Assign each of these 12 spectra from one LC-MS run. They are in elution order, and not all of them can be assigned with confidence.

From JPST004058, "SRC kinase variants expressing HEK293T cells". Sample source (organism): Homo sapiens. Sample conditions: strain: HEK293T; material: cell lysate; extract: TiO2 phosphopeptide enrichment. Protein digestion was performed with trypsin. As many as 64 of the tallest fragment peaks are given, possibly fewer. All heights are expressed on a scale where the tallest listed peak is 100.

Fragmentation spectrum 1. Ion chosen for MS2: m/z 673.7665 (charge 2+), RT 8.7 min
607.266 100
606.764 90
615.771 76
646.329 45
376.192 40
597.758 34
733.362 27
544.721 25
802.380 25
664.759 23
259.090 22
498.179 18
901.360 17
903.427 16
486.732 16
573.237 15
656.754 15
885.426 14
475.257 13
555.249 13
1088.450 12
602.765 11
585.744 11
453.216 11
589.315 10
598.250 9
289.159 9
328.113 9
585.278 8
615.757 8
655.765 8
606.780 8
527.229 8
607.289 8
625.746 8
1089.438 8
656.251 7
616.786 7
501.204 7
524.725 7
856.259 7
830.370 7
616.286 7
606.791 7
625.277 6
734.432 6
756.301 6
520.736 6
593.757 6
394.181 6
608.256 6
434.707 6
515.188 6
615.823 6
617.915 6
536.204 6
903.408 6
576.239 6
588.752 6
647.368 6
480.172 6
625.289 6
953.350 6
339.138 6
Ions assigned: 259.090 b2+, 289.159 y2+, 328.113 b3-H2O+, 376.192 y3+, 475.257 y4+, 501.204 y9++, 536.204 y10-NH3++, 544.721 y10++, 589.315 y5+, 646.329 y6+, 664.759 precursor-H2O++, 733.362 y7+, 802.380 y8-H3PO4+, 903.427 y9-H3PO4+, 1088.450 y10+
Sequence: EESTS(ph)SGNVSNR [90%]; alternatively EEST(ph)SSGNVSNR [5%]
Positional isomers that this scan does not fully resolve.
Modifications: phosphorylation on S5
Monoisotopic mass: 1345.5147 Da
Share of listed intensity explained: 30%
Neutral mass: 1345.518 Da

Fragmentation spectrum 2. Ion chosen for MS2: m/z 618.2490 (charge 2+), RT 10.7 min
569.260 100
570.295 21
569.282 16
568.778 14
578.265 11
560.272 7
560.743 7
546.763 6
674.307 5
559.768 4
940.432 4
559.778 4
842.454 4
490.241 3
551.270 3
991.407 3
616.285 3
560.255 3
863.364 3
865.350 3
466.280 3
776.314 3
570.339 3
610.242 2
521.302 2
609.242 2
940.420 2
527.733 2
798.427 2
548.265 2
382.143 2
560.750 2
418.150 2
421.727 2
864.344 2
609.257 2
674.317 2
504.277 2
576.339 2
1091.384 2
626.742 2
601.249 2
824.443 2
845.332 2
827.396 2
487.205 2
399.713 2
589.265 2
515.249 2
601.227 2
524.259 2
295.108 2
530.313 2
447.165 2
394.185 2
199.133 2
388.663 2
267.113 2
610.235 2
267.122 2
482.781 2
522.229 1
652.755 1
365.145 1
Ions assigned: 388.663 b7-H3PO4++, 490.241 b4+, 522.229 y4+, 569.260 precursor-H3PO4++, 609.242 precursor-H2O++, 616.285 b6-H3PO4+, 776.314 b7-H3PO4+, 991.407 b9-H3PO4+
Sequence: RGFEGS(ph)C(cam)SQK [85%]
Modifications: phosphorylation on S6 and carbamidomethylation on C7
Monoisotopic mass: 1234.4802 Da
Share of listed intensity explained: 38%
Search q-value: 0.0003
Neutral mass: 1234.483 Da

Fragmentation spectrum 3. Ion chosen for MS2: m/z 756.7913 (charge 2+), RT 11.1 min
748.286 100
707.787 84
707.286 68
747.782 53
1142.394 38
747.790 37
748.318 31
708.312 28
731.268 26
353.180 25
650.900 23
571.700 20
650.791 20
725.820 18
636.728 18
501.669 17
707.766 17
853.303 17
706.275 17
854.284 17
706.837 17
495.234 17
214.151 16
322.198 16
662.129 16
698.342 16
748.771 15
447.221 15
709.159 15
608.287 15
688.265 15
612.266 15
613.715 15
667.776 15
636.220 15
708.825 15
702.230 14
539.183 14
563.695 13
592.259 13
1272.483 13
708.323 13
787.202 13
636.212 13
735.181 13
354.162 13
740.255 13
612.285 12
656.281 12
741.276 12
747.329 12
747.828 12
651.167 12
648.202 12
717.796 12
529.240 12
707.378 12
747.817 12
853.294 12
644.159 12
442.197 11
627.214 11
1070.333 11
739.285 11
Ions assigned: 214.151 a2+, 353.180 b3-H2O+, 354.162 b3-NH3+, 495.234 y5+, 571.700 y10++, 592.259 y6-H2O+, 627.214 y11-H2O++, 636.220 y11++, 747.782 precursor-H2O++, 748.286 precursor-NH3++, 853.294 y7+, 1142.394 y10+
Sequence: QIESSDY(ph)DSSSSK [50%]; alternatively QIESSDYDS(ph)SSSK [10%]; alternatively QIESSDYDSS(ph)SSK [10%]; alternatively QIESSDYDSSSS(ph)K [10%]
Positional isomers that this scan does not fully resolve.
Neutral mass: 1511.568 Da

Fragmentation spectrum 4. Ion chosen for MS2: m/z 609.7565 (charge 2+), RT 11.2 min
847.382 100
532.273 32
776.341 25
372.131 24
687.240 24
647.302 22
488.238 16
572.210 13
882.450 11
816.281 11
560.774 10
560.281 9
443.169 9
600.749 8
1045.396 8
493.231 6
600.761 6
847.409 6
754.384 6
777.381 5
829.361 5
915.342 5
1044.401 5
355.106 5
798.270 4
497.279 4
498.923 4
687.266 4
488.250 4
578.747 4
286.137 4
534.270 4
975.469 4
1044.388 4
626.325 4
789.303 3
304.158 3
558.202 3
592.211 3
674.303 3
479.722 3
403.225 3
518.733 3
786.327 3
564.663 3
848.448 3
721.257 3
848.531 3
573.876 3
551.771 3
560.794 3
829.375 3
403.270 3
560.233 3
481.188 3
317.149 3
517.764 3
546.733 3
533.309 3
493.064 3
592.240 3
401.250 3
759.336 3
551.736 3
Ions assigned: 286.137 int GDL, 304.158 y2+, 403.225 y3+, 532.273 y4+, 560.774 precursor-H3PO4++, 600.749 precursor-H2O++, 687.240 b6+, 798.270 b7-H2O+, 816.281 b7+, 915.342 b8+, 1044.388 b9+
Sequence: ASGDLY(ph)EVER [85%]
Modifications: phosphorylation on Y6
Monoisotopic mass: 1217.4965 Da
Share of listed intensity explained: 22%
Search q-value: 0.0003
Neutral mass: 1217.498 Da

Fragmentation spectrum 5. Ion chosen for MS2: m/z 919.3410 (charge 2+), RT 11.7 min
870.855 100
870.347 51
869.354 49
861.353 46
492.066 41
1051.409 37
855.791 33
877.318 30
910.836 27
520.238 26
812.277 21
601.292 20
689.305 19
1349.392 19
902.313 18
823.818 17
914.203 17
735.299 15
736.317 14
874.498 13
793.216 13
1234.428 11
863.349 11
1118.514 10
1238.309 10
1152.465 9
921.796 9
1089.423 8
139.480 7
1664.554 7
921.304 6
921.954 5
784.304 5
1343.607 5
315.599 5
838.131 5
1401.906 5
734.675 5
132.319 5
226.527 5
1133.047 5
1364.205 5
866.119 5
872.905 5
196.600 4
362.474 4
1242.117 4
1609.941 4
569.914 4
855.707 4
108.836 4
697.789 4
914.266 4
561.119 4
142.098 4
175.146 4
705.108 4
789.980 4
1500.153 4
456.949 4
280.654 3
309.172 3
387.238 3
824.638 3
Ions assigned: 689.305 y6-H3PO4+, 735.299 b7+, 870.347 precursor-H3PO4++, 870.855 precursor-H3PO4++ isotope, 902.313 y7+, 910.836 precursor-NH3++, 1051.409 b10+, 1152.465 b11+, 1234.428 y10+
Sequence: KSDASDMNSDTS(ph)PSC(cam)R [65%]; alternatively KSDASDMNSDTSPS(ph)C(cam)R [25%]
Positional isomers that this scan does not fully resolve.
Neutral mass: 1836.667 Da

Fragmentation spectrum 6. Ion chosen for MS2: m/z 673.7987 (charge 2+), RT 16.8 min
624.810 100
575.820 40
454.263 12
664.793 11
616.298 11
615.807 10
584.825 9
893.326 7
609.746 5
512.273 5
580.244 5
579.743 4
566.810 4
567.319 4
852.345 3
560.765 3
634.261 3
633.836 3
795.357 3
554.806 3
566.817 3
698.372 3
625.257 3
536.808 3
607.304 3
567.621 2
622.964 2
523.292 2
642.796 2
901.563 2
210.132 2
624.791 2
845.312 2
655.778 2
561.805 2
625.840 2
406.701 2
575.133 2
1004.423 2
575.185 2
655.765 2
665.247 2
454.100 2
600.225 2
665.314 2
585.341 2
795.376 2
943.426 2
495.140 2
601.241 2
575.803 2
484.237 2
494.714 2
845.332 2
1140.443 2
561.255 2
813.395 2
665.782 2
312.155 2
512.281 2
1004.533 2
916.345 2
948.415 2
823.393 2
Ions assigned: 454.263 b4+, 523.292 b5-H3PO4+, 560.765 y9-H3PO4++, 601.241 y9-NH3++, 609.746 y9++, 624.810 precursor-H3PO4++, 664.793 precursor-H2O++, 795.357 y6-H3PO4+, 893.326 y6+
Sequence: KPIDS(ph)LRDS(ph)R [90%]
Modifications: phosphorylation on S5 and phosphorylation on S9
Monoisotopic mass: 1345.5792 Da
Share of listed intensity explained: 43%
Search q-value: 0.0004
Neutral mass: 1345.583 Da

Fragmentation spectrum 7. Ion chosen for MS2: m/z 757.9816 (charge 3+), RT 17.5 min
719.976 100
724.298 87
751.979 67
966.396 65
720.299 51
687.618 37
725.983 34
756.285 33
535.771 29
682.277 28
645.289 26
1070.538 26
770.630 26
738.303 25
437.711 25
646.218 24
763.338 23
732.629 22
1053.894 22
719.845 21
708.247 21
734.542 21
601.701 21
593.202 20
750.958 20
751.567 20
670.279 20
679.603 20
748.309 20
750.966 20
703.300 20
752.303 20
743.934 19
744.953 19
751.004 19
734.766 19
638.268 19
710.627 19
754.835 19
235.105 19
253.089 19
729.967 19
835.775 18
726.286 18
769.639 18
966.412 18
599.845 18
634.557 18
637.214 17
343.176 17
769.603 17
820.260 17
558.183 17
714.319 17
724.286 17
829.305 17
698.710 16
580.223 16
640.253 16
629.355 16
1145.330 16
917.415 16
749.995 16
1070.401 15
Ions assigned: 437.711 y7++, 535.771 y9++, 601.701 b10++, 640.253 b6+, 687.618 y17+++, 751.979 precursor-H2O+++, 752.303 precursor-NH3+++, 917.415 y16-H3PO4++, 966.396 y16++, 1070.538 y9+
Sequence: NPEPDSDEHT(ph)PVEDEEPKK [40%]; alternatively NPEPDS(ph)DEHTPVEDEEPKK [20%]
Positional isomers that this scan does not fully resolve.
Neutral mass: 2270.923 Da

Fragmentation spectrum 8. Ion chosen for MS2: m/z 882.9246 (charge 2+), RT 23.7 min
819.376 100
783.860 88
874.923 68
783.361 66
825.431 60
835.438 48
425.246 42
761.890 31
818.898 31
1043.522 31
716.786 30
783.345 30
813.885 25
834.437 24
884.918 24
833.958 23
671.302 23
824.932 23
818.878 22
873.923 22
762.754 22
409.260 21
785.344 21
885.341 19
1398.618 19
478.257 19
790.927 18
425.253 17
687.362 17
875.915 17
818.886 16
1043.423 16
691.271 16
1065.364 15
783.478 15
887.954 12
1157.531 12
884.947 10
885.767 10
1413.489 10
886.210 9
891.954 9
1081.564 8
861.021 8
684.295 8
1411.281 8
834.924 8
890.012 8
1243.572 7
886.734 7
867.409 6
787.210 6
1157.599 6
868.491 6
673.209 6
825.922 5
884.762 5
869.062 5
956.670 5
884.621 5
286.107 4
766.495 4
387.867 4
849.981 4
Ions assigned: 425.253 b5+, 684.295 y6+, 687.362 y7-H3PO4+, 783.361 y15++, 783.860 y15++ isotope, 785.344 y7+, 818.878 y16++, 834.437 b9-NH3+, 873.923 precursor-H2O++, 1043.423 y9+, 1081.564 b11+
Sequence: KAPAGPSLEETSVS(ph)SPK [40%]; alternatively KAPAGPSLEETSVSS(ph)PK [30%]; alternatively KAPAGPSLEETS(ph)VSSPK [20%]
Positional isomers that this scan does not fully resolve.
Neutral mass: 1763.835 Da

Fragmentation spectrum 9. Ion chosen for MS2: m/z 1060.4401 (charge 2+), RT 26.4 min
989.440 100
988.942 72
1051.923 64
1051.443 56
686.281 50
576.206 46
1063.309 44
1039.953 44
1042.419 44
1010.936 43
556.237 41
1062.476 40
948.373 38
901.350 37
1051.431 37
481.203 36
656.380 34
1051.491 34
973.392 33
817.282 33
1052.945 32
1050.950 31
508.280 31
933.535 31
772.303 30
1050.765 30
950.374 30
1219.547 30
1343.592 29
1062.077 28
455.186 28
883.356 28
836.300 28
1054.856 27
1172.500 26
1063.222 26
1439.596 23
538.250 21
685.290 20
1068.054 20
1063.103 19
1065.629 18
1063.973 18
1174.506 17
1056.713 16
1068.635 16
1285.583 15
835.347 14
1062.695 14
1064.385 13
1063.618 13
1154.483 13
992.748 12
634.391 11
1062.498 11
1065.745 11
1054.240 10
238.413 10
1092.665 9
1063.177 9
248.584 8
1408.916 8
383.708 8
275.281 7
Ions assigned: 455.186 b4+, 556.237 b5+, 576.206 y4+, 685.290 b6+, 772.303 b7+, 817.282 y7-H2O+, 883.356 b8-H2O+, 901.350 b8+, 948.373 y8+, 1051.431 precursor-H2O++, 1051.923 precursor-NH3++, 1154.483 b11-H2O+, 1172.500 b11+, 1219.547 y11+, 1285.583 b12+
Sequence: THTDTESEASILGDSGEY(ph)K [90%]
Modifications: phosphorylation on Y18
Monoisotopic mass: 2118.8631 Da
Share of listed intensity explained: 27%
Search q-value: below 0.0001
Neutral mass: 2118.866 Da

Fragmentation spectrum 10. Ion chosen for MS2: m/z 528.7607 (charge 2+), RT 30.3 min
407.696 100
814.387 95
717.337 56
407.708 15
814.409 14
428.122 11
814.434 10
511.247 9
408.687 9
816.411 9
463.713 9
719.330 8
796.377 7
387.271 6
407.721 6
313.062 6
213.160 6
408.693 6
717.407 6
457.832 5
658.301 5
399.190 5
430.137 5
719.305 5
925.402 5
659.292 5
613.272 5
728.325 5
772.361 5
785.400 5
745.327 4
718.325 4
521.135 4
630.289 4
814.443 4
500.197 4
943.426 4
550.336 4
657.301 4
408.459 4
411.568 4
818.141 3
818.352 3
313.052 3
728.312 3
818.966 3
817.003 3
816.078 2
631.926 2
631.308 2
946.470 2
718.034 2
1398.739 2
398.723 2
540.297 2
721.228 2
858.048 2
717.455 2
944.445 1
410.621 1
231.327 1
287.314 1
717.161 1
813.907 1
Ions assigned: 213.160 int VI, 387.271 y3+, 407.696 y6++, 428.122 int PSY(ph), 430.137 int SY(ph)V, 613.272 y4-NH3+, 717.337 y5+, 796.377 y6-H2O+, 814.387 y6+, 943.426 y7+
Sequence: LEPSY(ph)VIR [50%]; alternatively LEPSY(ph)VLR [50%]
Leucine and isoleucine cannot be told apart here.
Neutral mass: 1055.507 Da

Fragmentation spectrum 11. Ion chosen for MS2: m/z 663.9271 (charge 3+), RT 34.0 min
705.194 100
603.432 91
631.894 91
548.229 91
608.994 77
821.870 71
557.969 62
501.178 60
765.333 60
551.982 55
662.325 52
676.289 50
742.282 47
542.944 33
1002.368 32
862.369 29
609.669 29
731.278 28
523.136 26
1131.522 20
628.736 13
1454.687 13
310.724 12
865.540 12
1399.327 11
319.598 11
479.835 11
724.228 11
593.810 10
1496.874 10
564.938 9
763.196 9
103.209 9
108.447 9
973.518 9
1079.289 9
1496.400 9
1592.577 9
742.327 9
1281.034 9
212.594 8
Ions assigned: 548.229 y4+, 676.289 y5+, 724.228 b5+, 862.369 y6+
Sequence: DIHDY(ph)EFQWQEDER [90%]
Modifications: phosphorylation on Y5
Monoisotopic mass: 1988.7578 Da
Share of listed intensity explained: 14%
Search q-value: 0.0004
Neutral mass: 1988.759 Da

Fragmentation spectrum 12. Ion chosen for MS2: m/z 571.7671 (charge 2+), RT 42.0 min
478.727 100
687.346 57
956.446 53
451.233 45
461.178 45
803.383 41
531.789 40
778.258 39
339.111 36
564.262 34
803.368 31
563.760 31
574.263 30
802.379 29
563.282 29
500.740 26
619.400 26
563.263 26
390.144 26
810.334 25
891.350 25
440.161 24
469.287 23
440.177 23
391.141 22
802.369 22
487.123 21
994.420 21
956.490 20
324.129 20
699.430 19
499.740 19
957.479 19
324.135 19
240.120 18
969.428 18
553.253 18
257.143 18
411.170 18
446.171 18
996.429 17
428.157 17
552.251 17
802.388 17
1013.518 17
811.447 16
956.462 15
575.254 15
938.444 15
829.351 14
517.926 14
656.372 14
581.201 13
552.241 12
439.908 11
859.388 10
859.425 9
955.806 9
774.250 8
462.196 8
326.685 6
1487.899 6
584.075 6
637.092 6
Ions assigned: 390.144 y2+, 428.157 int LAY(ph), 461.178 y3+, 478.727 y8++, 574.263 y4+, 687.346 y5+, 802.379 y6+, 859.388 y7+, 938.444 y8-H2O+, 956.446 y8+, 996.429 b8+
Sequence: WPGDILAY(ph)K [99%]
Modifications: phosphorylation on Y8
Monoisotopic mass: 1141.5209 Da
Share of listed intensity explained: 27%
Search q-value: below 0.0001
Neutral mass: 1141.520 Da